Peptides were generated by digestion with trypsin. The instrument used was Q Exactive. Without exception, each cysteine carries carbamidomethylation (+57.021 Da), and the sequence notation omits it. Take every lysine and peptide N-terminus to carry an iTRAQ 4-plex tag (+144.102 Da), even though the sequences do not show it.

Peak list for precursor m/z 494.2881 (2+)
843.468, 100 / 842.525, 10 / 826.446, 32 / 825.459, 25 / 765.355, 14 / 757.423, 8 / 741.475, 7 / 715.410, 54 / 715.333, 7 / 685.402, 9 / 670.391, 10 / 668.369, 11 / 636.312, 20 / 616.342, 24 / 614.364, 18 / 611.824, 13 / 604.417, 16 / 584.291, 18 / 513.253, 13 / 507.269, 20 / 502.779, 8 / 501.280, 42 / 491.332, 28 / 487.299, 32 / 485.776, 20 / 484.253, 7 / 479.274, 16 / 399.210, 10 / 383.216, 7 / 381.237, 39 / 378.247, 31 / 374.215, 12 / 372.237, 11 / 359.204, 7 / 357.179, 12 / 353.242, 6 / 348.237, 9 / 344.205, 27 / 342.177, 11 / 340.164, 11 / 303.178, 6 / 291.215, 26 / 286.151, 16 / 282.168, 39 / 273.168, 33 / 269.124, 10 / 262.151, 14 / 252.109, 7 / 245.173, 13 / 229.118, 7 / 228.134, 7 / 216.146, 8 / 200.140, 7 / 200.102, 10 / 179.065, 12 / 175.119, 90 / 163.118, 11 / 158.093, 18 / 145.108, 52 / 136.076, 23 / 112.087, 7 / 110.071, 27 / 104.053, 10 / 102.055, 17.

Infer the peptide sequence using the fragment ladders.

Taking the precursor at m/z 494.2881 with its charge of 2+, we get a neutral mass of 986.562 Da.

y series, C-terminal residue first, counted from water plus a proton (19.018):
y1 175.119: +156.101 = R
y2 303.178: +128.059 = Q
y3 374.215: +71.037 = A
y4 487.299: +113.084 = L/I
y5 616.342: +129.043 = E
y6 715.410: +99.068 = V
Subtracting the last y ion from MH+: 272.16 = Q with the terminal +144.10

Reading from the N-terminal end, the b series starts at a proton (1.007):
b1 273.168: +272.161 = Q with the terminal +144.10
b2 372.237: +99.069 = V
b3 501.280: +129.043 = E
b4 614.364: +113.084 = L/I
b5 685.402: +71.038 = A
Mass difference, last b ion to MH+ minus H2O: 284.16 = possibly Q + R

Assigned peptide QVEIAQR, theoretical mass 986.563 Da. The ladders do not distinguish L from I.

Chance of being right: 99%
Fragment assignments:
| m/z | ion |
|---|---|
| 175.119 | y1 |
| 715.410 | y6 |
| 145.108 | intact tag |
| 501.280 | b3 |
| 273.168 | b1 |
| 487.299 | y4 |
| 616.342 | y5 |
| 485.776 | prec-NH3++ |
| 158.093 | y1-NH3 |
| 614.364 | b4 |
| 102.055 | imm(E) |
| 286.151 | y2-NH3 |
| 245.173 | a1 |
| 374.215 | y3 |
| 372.237 | b2 |
| 668.369 | b5-NH3 |
| 685.402 | b5 |
| 112.087 | imm(R-NH3) |
| 484.253 | b3-NH3 |
| 303.178 | y2 |